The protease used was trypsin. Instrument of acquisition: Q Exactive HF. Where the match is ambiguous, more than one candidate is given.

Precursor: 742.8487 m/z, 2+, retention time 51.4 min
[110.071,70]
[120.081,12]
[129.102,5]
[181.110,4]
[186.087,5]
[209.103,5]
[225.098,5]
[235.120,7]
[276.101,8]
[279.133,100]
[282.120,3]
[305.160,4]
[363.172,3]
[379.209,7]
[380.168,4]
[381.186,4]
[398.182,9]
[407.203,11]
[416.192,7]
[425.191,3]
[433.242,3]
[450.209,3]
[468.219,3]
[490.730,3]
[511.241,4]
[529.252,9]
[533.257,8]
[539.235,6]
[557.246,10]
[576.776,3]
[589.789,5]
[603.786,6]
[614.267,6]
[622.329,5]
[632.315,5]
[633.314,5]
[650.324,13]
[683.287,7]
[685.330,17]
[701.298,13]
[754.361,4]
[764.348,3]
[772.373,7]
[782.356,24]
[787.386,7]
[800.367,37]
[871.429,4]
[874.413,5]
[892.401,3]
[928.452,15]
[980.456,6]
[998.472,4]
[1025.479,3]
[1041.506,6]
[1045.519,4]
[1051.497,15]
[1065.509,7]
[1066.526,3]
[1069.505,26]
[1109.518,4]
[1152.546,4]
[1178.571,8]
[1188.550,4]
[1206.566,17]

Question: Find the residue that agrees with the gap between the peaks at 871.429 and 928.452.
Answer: Measured gap 57.023 versus residue mass 57.021: a match to glycine (G).

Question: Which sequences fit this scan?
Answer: GGAFSHGSVPTAHPY (prob. 99%)

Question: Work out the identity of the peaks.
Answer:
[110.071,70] [Imm-H]
[120.081,12] [Imm-F]
[129.102,5] [?]
[181.110,4] [?]
[186.087,5] [b(3)]
[209.103,5] [int. AH]
[225.098,5] [int. SH]
[235.120,7] [int. HP]
[276.101,8] [?]
[279.133,100] [y(2)]
[282.120,3] [int. SHG]
[305.160,4] [?]
[363.172,3] [?]
[379.209,7] [?]
[380.168,4] [?]
[381.186,4] [int. HGSV]
[398.182,9] [y(3)-H2O]
[407.203,11] [int. PTAH]
[416.192,7] [y(3)]
[425.191,3] [?]
[433.242,3] [?]
[450.209,3] [?]
[468.219,3] [?]
[490.730,3] [b(11)-H2O^2]
[511.241,4] [?]
[529.252,9] [a(6)]
[533.257,8] [y(10)^2]
[539.235,6] [b(6)-H2O]
[557.246,10] [b(6)]
[576.776,3] [y(11)^2]
[589.789,5] [?]
[603.786,6] [b(13)^2]
[614.267,6] [b(7)]
[622.329,5] [?]
[632.315,5] [?]
[633.314,5] [?]
[650.324,13] [?]
[683.287,7] [b(8)-H2O]
[685.330,17] [y(6)]
[701.298,13] [b(8)]
[754.361,4] [?]
[764.348,3] [?]
[772.373,7] [a(9)]
[782.356,24] [b(9)-H2O]
[787.386,7] [?]
[800.367,37] [b(9)]
[871.429,4] [y(8)]
[874.413,5] [?]
[892.401,3] [?]
[928.452,15] [y(9)]
[980.456,6] [b(11)-H2O]
[998.472,4] [b(11)]
[1025.479,3] [?]
[1041.506,6] [a(12)]
[1045.519,4] [?]
[1051.497,15] [b(12)-H2O]
[1065.509,7] [y(10)]
[1066.526,3] [?]
[1069.505,26] [b(12)]
[1109.518,4] [?]
[1152.546,4] [y(11)]
[1178.571,8] [a(13)]
[1188.550,4] [b(13)-H2O]
[1206.566,17] [b(13)]